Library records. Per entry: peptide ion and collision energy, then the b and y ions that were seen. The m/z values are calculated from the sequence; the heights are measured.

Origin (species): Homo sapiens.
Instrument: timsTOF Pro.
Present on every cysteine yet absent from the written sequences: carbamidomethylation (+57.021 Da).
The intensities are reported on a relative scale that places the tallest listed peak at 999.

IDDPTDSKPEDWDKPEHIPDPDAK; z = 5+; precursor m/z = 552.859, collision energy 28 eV
-----
218.15 191 y2
229.12 84 b2
321.66 149 y6²⁺
333.18 240 y3
344.15 109 b3
378.20 39 y7²⁺
430.23 999 y4
436.70 100 b8²⁺
441.20 40 b4
446.73 86 y8²⁺
511.25 36 y9²⁺
542.25 60 b5
545.26 251 y5
559.78 129 y10²⁺
607.26 101 b11²⁺
623.82 118 y11²⁺
642.31 981 y6
657.27 39 b6
681.34 37 y12²⁺
700.30 57 b12²⁺
744.30 18 b7
755.39 21 y7
757.82 32 b13²⁺
774.38 63 y13²⁺
821.87 24 b14²⁺
831.89 52 y14²⁺
870.39 31 b15²⁺
872.40 27 b8
892.45 32 y8
896.41 60 y15²⁺
934.91 66 b16²⁺
944.94 161 y16²⁺
1003.44 41 b17²⁺
1008.99 67 y17²⁺
1021.49 50 y9
1052.50 90 y18²⁺
1059.98 28 b18²⁺
1098.49 42 b10
1108.51 17 b19²⁺
1110.02 19 y19²⁺
1118.55 44 y10
1160.54 37 y20²⁺
1166.02 60 b20²⁺
1213.52 44 b11
1246.64 64 y11
1361.67 32 y12
-----

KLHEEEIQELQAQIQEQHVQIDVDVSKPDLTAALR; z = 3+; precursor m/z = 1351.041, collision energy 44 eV
-----
379.25 765 b3
508.29 872 b4
637.33 999 b5
766.37 500 b6
1170.68 712 y11
1337.71 96 y24²⁺
-----

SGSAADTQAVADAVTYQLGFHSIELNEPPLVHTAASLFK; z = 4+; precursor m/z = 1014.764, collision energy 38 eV
-----
232.09 459 b3
294.18 250 y2
303.13 604 b4
374.17 665 b5
407.27 205 y3
437.74 310 y8²⁺
487.28 290 y9²⁺
489.19 979 b6
494.30 350 y4
590.24 528 b7
592.35 185 y11²⁺
636.37 242 y6
640.87 999 y12²⁺
705.39 44 y13²⁺
718.30 246 b8
737.42 189 y7
762.41 443 y14²⁺
789.34 644 b9
818.96 367 y15²⁺
874.48 367 y8
883.48 387 y16²⁺
888.41 528 b10
940.02 362 y17²⁺
959.44 189 b11
973.55 354 y9
983.54 230 y18²⁺
1052.07 399 y19²⁺
1074.47 205 b12
1086.63 185 y10
1145.51 137 b13
1154.11 310 y21²⁺
1183.68 367 y11
1210.65 238 y22²⁺
1244.58 214 b14
1280.74 173 y12
1345.62 81 b15
1388.66 475 b27²⁺
-----

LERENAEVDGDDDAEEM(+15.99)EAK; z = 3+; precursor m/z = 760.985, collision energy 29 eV
-----
347.19 645 y3
399.24 149 b3
421.70 666 b7²⁺
471.24 753 b8²⁺
494.23 369 y4
527.21 220 y9²⁺
528.28 481 b4
528.75 758 b9²⁺
557.26 907 b10²⁺
584.72 287 y10²⁺
613.23 512 y11²⁺
614.78 727 b11²⁺
623.27 528 y5
670.74 999 y12²⁺
672.29 712 b12²⁺
713.36 789 b6
720.28 323 y13²⁺
729.80 758 b13²⁺
752.31 686 y6
765.32 435 b14²⁺
784.80 389 y14²⁺
823.35 845 y7
829.84 471 b15²⁺
842.40 738 b7
894.36 128 b16²⁺
938.38 394 y8
941.47 338 b8
1053.40 56 y9
1056.50 215 b9
1168.43 230 y10
1225.45 425 y11
1340.48 205 y12
1439.55 230 y13
-----

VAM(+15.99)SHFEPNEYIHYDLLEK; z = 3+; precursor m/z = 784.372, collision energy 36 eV
-----
276.16 390 y2
405.18 299 b4
459.24 712 y7²⁺
502.32 344 y4
515.78 477 y8²⁺
542.24 534 b5
579.75 505 b10²⁺
597.31 316 y9²⁺
617.35 574 y5
661.28 580 b11²⁺
689.31 511 b6
718.86 368 y11²⁺
767.38 758 y12²⁺
780.41 810 y6
786.35 511 b13²⁺
818.35 660 b7
831.90 494 y13²⁺
905.44 339 y14²⁺
917.47 276 y7
925.40 597 b15²⁺
973.97 511 y15²⁺
981.94 511 b16²⁺
1017.48 873 y16²⁺
1029.45 413 b9
1030.56 465 y8
1038.48 436 b17²⁺
1091.00 258 y17²⁺
1103.00 999 b18²⁺
1158.49 195 b10
1193.62 316 y9
-----